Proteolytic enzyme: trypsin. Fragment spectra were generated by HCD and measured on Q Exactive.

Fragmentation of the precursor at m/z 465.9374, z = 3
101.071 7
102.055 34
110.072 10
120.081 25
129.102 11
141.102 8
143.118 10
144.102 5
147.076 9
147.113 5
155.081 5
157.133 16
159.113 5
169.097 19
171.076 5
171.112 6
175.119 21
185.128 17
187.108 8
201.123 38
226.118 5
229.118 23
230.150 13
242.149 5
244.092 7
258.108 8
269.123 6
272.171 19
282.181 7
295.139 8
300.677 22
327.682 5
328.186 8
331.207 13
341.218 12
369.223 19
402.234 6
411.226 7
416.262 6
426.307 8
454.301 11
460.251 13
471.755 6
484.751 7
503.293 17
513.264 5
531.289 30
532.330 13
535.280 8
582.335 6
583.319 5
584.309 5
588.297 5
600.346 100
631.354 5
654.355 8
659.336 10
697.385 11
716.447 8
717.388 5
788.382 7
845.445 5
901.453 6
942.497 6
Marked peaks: y6 at 600.346, immonium E at 102.055, y6++ at 300.677, y1 at 175.119, y5 at 503.293, b2 at 185.128, a2 at 157.133, b4 at 341.218, b7 at 697.385, b5 at 454.301, a5 at 426.307, y9 at 942.497, y4 at 416.262, y6-H2O at 582.335, y9++ at 471.755, y6-NH3 at 583.319, internal GLA at 242.149
Candidate: LAVGINEVPSGLAR
How sure: 0.99
PTMs: none | Molecular formula: C61H106N18O19 | Precursor mass error: +1.6 ppm | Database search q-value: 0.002 | Observed mass: 1394.790 Da